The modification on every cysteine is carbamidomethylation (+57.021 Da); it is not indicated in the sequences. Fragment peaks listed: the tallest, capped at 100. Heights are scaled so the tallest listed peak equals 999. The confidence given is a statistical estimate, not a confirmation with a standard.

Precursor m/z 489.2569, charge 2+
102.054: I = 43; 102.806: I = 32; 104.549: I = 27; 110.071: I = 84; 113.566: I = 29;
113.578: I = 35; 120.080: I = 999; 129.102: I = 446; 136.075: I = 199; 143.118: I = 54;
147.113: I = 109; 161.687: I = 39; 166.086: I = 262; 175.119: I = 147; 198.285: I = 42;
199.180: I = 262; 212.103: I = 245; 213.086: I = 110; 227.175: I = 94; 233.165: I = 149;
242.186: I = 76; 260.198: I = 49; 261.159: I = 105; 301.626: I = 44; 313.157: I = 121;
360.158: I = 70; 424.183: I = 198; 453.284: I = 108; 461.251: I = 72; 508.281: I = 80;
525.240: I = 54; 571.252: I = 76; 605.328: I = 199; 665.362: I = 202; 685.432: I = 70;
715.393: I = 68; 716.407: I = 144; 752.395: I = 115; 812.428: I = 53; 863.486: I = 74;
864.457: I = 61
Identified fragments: 166.086 (y1), 313.157 (y2), 525.240 (y4), 242.186 (b2), 453.284 (b4), 665.362 (b6), 812.428 (b7), 360.158 (PDF internal), 424.183 (PNPD internal), 571.252 (PNPDF internal), 120.080 (Imm-F)
Call: KIPNPDFF (probable)
PTMs: none; Calculated monoisotopic mass: 976.5018 Da; Precursor error: -2.6 ppm; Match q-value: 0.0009; Protein's organism: Homo sapiens; Observed mass: 976.499 Da; Cleavage: one end was not made by the enzyme; Order not fixed by the main ion series: K1-I2, P3-N4, P5-D6

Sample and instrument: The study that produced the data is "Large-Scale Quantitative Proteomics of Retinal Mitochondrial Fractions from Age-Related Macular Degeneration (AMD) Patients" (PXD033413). The origin of the sample is Homo sapiens. Sample details: material: retinal pigment epithelium, organelle-enriched fraction; clinical group: early AMD (Minnesota Grading System stage 2). Digest: trypsin. Recorded on Orbitrap Fusion Lumos.